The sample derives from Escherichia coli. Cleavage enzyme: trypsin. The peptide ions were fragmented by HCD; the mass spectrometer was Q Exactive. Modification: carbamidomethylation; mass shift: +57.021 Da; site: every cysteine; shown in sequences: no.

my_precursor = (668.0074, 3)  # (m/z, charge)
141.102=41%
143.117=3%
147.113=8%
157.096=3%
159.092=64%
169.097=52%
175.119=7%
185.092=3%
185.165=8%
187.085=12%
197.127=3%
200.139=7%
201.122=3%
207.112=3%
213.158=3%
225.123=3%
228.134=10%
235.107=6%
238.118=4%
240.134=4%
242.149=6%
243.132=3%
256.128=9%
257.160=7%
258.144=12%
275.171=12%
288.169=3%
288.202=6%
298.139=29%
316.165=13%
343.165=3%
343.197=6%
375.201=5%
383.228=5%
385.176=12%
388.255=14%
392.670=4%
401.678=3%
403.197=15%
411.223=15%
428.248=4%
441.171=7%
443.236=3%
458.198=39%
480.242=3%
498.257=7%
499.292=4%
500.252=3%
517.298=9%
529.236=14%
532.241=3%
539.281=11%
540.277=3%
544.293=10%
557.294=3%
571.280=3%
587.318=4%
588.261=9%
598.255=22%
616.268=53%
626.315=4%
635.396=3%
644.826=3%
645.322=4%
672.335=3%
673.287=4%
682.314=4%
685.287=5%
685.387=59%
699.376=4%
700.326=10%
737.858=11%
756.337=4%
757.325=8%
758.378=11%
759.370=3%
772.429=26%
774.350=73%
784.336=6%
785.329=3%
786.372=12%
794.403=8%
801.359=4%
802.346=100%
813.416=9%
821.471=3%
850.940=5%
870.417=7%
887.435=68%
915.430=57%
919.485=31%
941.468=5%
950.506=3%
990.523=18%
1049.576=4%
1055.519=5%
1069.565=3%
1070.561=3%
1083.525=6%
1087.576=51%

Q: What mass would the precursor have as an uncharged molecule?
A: From (m/z − 1.00728) × 3 we get 2001.000 Da.

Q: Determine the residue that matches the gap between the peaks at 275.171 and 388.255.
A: A gap of 113.084 fits leucine or isoleucine (L/I), residue mass 113.084.

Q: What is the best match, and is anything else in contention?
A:
1) RGEDASWLPAFSPAELQK (0.99)

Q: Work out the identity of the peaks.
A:
| m/z | ion |
|---|---|
| 141.102 | internal PA-CO |
| 147.113 | y1+ |
| 157.096 | internal SP-CO |
| 159.092 | W immonium |
| 169.097 | internal PA |
| 185.092 | internal SP |
| 207.112 | internal FS-CO |
| 225.123 | internal EL-H2O |
| 235.107 | internal FS |
| 238.118 | internal SPA-H2O |
| 242.149 | internal LQ |
| 243.132 | internal EL |
| 256.128 | internal SPA |
| 257.160 | y2-H2O+ |
| 258.144 | y2-NH3+ |
| 275.171 | y2+ |
| 298.139 | internal PAE |
| 316.165 | internal PAF |
| 343.197 | y6++ |
| 388.255 | y3+ |
| 392.670 | b7-H2O++ |
| 401.678 | b7++ |
| 403.197 | internal PAFS |
| 411.223 | internal PAEL |
| 441.171 | b4-NH3+ |
| 458.198 | b4+ |
| 499.292 | y4-H2O+ |
| 500.252 | internal PAFSP |
| 517.298 | y4+ |
| 529.236 | b5+ |
| 539.281 | internal PAELQ |
| 544.293 | y10++ |
| 598.255 | b6-H2O+ |
| 616.268 | b6+ |
| 685.387 | y6+ |
| 774.350 | a7+ |
| 784.336 | b7-H2O+ |
| 802.346 | b7+ |
| 887.435 | a8+ |
| 915.430 | b8+ |
| 919.485 | y8+ |
| 990.523 | y9+ |
| 1055.519 | a10+ |
| 1069.565 | y10-H2O+ |
| 1070.561 | y10-H2O+ M+1 |
| 1083.525 | b10+ |
| 1087.576 | y10+ |

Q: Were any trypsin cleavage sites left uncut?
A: The number of missed sites is 1: after R1.

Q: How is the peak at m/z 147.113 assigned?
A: The peak at m/z 147.113 is assigned to y1+, which represents the last residue (K), charge 1+.

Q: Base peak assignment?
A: For m/z 802.346, the assignment is b7+: the first 7 residues (RGEDASW), charge 1+.

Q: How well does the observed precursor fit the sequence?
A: Computed m/z 668.0058, giving +2.4 ppm error.